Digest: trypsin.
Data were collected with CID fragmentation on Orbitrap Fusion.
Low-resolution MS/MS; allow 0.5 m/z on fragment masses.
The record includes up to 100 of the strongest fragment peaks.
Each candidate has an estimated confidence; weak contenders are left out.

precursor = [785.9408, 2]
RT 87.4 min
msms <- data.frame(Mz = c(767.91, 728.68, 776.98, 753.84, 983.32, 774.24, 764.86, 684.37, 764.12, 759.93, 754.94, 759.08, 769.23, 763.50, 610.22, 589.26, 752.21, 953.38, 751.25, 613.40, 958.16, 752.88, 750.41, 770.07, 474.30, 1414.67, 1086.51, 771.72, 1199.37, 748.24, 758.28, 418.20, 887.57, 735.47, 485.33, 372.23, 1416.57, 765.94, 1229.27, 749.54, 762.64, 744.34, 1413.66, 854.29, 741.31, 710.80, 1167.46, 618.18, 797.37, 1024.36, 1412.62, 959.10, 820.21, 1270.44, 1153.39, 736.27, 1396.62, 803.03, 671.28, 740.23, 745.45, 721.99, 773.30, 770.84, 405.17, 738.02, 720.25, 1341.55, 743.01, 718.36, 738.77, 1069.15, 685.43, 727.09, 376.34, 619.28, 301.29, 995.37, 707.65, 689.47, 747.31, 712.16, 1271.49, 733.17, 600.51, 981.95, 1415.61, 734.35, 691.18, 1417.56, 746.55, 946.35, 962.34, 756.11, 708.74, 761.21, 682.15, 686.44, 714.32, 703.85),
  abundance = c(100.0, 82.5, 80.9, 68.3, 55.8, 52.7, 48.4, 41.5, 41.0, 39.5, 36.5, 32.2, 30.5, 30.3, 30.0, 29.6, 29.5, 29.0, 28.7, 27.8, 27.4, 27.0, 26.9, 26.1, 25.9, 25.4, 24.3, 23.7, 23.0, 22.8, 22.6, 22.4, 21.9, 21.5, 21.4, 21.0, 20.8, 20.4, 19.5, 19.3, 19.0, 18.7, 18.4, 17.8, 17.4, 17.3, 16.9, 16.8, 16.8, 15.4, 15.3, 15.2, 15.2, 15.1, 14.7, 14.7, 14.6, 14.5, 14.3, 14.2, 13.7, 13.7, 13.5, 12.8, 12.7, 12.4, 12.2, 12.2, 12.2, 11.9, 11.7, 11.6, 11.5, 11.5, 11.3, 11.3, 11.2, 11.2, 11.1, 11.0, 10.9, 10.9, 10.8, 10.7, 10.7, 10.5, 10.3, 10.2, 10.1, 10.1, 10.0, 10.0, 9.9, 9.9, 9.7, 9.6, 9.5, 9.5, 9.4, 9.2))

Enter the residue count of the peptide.
14 amino acid residues.

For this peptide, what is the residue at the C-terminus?
Residue: arginine (R).

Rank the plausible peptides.
[TMT6plex]-AALQALGVAEGGER
Estimated confidence: almost certain, 99%
Other possibilities: none close

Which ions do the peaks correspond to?
776.98 (prec-H2O^2), 774.24 (y8), 684.37 (b5), 953.38 (b8), 613.40 (b4), 1086.51 (y11), 1199.37 (y12), 418.20 (y4), 485.33 (b3), 372.23 (b2), 854.29 (b7), 618.18 (y6), 797.37 (b6), 1270.44 (y13), 1396.62 (b13), 685.43 (b5 iso1), 301.29 (b1), 1271.49 (y13 iso1)